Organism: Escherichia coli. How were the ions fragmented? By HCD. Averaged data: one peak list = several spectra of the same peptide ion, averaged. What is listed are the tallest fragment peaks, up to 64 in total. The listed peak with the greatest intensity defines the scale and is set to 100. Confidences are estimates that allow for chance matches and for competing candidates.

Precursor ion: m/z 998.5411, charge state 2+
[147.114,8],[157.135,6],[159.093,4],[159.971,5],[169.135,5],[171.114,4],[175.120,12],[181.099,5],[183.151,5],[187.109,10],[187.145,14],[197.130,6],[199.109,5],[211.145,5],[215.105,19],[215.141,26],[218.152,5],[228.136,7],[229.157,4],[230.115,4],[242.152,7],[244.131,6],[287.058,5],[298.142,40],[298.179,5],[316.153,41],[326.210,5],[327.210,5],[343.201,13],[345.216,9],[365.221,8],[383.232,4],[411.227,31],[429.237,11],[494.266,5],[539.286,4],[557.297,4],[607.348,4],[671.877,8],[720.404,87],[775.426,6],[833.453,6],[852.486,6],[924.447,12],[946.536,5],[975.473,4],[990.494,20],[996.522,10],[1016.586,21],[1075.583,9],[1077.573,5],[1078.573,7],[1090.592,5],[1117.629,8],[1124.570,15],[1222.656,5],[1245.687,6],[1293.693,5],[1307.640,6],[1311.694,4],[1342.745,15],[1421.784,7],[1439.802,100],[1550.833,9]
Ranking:
1. DVTLQPPQTPQALLEFAK	0.99
Modified residues: none | Monoisotopic mass: 1995.0677 Da | Residues the ladder does not order: D1-V2, Q11-L13
Peak identities: [(1439.802, "y13"), (720.404, "y13++"), (316.153, "b3"), (298.142, "b3-H2O"), (411.227, "b4-H2O"), (215.141, "internal TL"), (1016.586, "y9"), (215.105, "b2"), (1342.745, "y12"), (187.145, "internal TL-CO"), (343.201, "internal TLQ"), (429.237, "b4"), (187.109, "a2"), (1550.833, "y14-NH3"), (365.221, "y3"), (1117.629, "y10"), (147.114, "y1"), (671.877, "y12++"), (242.152, "internal LQ"), (1421.784, "y13-H2O"), (197.130, "internal TL-H2O"), (1245.687, "y11"), (775.426, "y14-H2O++"), (199.109, "internal TP"), (181.099, "internal TP-H2O"), (218.152, "y2"), (1077.573, "b10"), (494.266, "y4"), (539.286, "b5-H2O"), (557.297, "b5"), (230.115, "internal QT"), (607.348, "y5"), (171.114, "internal TP-CO")]